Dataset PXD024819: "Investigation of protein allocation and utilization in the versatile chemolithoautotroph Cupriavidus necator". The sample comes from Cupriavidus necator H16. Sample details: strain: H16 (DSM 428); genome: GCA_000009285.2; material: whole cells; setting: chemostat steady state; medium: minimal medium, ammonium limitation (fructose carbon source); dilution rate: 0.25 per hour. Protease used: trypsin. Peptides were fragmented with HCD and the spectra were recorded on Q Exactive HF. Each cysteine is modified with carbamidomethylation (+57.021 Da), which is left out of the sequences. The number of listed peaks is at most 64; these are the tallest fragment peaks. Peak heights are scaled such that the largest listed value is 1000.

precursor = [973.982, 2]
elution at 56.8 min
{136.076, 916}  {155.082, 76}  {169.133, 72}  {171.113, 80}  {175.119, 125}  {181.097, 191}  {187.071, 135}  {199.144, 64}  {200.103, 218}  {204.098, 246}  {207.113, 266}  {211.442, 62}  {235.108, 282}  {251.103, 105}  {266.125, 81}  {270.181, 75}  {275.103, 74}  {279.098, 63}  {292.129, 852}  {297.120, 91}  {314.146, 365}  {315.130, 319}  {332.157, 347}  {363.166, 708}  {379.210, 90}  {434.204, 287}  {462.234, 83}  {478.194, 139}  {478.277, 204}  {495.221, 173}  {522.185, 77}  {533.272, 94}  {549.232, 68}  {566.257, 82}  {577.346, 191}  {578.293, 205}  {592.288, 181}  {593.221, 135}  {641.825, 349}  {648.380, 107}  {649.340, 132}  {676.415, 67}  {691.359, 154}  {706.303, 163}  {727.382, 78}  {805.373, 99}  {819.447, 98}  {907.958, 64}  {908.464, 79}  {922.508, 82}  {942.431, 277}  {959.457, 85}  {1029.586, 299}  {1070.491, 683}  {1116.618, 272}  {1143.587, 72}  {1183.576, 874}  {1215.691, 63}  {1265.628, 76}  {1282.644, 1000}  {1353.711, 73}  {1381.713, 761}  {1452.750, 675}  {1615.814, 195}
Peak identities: 136.076: Imm-Y, 171.113: internal VA, 187.071: y2-NH3, 199.144: internal VV, 200.103: internal QA, 204.098: y2, 207.113: internal AY-CO, 235.108: internal AY, 251.103: a2, 266.125: internal HQ, 270.181: internal VVA, 279.098: b2, 292.129: internal YQ, 314.146: y3-H2O, 315.130: y3-NH3, 332.157: y3, 363.166: internal AYQ, 379.210: internal HQI, 434.204: internal AYQA, 462.234: internal VAYQ, 478.194: y4-NH3, 478.277: internal LVHQ, 495.221: y4, 522.185: b4, 549.232: y5-NH3, 566.257: y5, 592.288: b10++, 593.221: b5, 641.825: b11++, 691.359: b12++, 706.303: b6, 805.373: b7, 907.958: b16++, 908.464: b16++ 13C, 942.431: b8, 1070.491: b9, 1183.576: b10, 1265.628: b11-NH3, 1282.644: b11, 1353.711: a12, 1381.713: b12, 1452.750: b13, 1615.814: b14
Putative peptide: DYNEALVHQIVVAYQAN
Chance of being right: 99%
Other possibilities: none in contention
Modifications: none
Chemical formula: C87H131N23O28
Monoisotopic mass: 1945.9534 Da
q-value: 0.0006
Organism: Cupriavidus necator